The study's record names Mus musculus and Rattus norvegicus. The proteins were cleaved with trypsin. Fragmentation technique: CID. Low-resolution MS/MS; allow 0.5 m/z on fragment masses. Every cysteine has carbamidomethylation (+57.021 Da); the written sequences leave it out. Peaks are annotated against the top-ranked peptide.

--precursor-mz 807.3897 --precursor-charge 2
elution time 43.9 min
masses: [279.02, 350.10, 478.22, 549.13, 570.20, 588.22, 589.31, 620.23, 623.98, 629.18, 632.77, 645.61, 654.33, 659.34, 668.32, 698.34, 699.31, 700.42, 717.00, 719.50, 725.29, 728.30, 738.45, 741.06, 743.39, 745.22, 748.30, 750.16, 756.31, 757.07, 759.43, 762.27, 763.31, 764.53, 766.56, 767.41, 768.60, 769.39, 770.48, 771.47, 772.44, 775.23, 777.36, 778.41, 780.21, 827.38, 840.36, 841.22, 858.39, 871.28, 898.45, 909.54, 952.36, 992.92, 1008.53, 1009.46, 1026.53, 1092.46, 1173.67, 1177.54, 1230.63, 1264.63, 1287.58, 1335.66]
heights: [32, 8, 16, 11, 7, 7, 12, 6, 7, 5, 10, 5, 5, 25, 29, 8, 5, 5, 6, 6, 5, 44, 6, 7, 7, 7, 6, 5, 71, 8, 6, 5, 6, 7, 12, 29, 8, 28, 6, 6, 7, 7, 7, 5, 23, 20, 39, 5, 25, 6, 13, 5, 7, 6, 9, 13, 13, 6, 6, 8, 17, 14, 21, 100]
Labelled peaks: y2 279.02 | y3 350.10 | b7-18 570.20 | b7 588.22 | b14^2+ 632.77 | y6 659.34 | b15^2+ 668.32 | b8-18 698.34 | y15^2+ 728.30 | y7-18 738.45 | y7 756.31 | a9 759.43 | b9-18 769.39 | y8 827.38 | b10-18 840.36 | b10-18 iso1 841.22 | b10 858.39 | y9 898.45 | y10-18 1008.53 | y10-17 1009.46 | y10 1026.53 | b12 1092.46 | y11 1173.67 | y12 1230.63 | b14 1264.63 | y13 1287.58 | b15 1335.66
Best match: TGPAGGFQAAPHTAAPY 0.99
Modified residues: none
Chemical formula: C73H104N20O22
Monoisotopic mass: 1612.7634 Da
Precursor mass error: +0.9 ppm
Share of listed intensity explained: 67%
Backbone bonds with an ion: 12 of 16
Specificity: one end was not made by the enzyme